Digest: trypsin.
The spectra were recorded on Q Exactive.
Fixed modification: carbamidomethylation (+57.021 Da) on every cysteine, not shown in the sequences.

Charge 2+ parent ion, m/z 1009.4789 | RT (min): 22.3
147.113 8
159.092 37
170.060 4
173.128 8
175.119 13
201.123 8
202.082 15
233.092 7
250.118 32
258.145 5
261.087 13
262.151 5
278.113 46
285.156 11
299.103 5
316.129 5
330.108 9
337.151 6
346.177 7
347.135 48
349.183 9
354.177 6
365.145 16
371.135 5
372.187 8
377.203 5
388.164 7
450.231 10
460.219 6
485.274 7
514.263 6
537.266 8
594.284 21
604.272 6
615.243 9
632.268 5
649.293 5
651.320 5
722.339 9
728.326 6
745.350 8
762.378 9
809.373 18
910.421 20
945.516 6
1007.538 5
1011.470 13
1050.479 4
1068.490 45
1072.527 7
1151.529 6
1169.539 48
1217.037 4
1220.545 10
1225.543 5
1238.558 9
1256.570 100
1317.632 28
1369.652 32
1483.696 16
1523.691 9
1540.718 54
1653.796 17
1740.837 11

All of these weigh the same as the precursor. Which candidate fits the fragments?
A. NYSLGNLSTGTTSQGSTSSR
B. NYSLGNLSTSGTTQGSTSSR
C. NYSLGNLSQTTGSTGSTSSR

A, peptide NYSLGNLSTGTTSQGSTSSR.

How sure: 99%
What each peak is: 175.12 (y1+) | 262.15 (y2+) | 349.18 (y3+) | 450.23 (y4+) | 537.27 (y5+) | 594.28 (y6+) | 722.34 (y7+) | 809.37 (y8+) | 910.42 (y9+) | 1011.47 (y10+) | 1068.49 (y11+) | 1169.54 (y12+) | 1256.57 (y13+) | 1369.65 (y14+) | 1483.70 (y15+) | 1540.72 (y16+) | 1653.80 (y17+) | 1740.84 (y18+) | 278.11 (b2+) | 365.15 (b3+) | 649.29 (b6+) | 762.38 (b7+) | 1050.48 (y11-H2O+) | 1151.53 (y12-H2O+) | 1238.56 (y13-H2O+) | 1523.69 (y16-NH3+) | 261.09 (b2-NH3+) | 347.14 (b3-H2O+) | 460.22 (b4-H2O+) | 632.27 (b6-NH3+) | 745.35 (b7-NH3+) | 250.12 (a2+) | 337.15 (a3+) | 173.13 (internal SL-CO) | 201.12 (internal SL) | 258.15 (internal SLG) | 285.16 (internal LGN) | 372.19 (internal SLGN)